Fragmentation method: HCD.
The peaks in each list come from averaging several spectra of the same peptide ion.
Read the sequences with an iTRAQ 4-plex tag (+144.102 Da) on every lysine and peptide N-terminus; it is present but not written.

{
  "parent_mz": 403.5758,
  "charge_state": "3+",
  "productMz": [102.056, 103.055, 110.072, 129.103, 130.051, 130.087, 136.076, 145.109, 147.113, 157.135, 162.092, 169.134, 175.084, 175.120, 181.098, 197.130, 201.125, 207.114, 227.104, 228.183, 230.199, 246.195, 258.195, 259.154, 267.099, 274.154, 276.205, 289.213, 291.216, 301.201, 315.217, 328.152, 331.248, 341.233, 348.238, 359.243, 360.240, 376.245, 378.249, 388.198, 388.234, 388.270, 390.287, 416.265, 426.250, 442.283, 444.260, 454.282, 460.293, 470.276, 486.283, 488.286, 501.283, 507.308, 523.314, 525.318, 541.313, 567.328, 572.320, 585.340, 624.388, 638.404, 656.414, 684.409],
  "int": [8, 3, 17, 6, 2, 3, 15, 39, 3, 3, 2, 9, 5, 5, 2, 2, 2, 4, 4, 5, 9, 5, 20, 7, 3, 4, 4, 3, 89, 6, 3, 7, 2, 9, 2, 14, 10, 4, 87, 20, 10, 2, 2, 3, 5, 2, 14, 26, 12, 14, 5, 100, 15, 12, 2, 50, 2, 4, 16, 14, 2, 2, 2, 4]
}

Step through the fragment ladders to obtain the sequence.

Precursor m/z 403.5758 at 3+ works out to 1207.706 Da neutral mass.

Here is the y series, read from the C-terminus and starting from water plus a proton (19.018):
y1 291.216: +272.198 = K(+144.10)
y2 378.249: +87.033 = S
y3 525.318: +147.069 = F
y4 624.388: +99.070 = V
The last y ion falls 584.32 short of MH+, which corresponds to a gap that this step does not resolve

b series, reading in from the N-terminus, initial value a proton (1.007):
b1 258.195: +257.188 = L/I with the terminal +144.10
b2 359.243: +101.048 = T
b3 488.286: +129.043 = E
b4 585.340: +97.054 = P
b5 684.409: +99.069 = V
From the last b ion to the whole peptide (MH+, less water): 506.29 = a gap that this step does not resolve

LTEPVFSK is the matched peptide, and its calculated mass is 1207.706 Da. The masses do not tell L from I, so that choice is not read from the ladders.

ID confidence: very strong, 99%
Annotation: {"immonium E": 102.056, "whole tag": 145.109, "PV-CO internal": 169.134, "PV internal": 197.130, "EP internal": 227.104, "a1": 230.199, "b1": 258.195, "y1": 291.216, "TEP internal": 328.152, "a2": 331.248, "b2-H2O": 341.233, "b2": 359.243, "y2-H2O": 360.240, "y2": 378.249, "a3": 460.293, "b3-H2O": 470.276, "b3": 488.286, "y3-H2O": 507.308, "y3": 525.318, "b4-H2O": 567.328, "b4": 585.340, "y4": 624.388, "a5": 656.414, "b5": 684.409}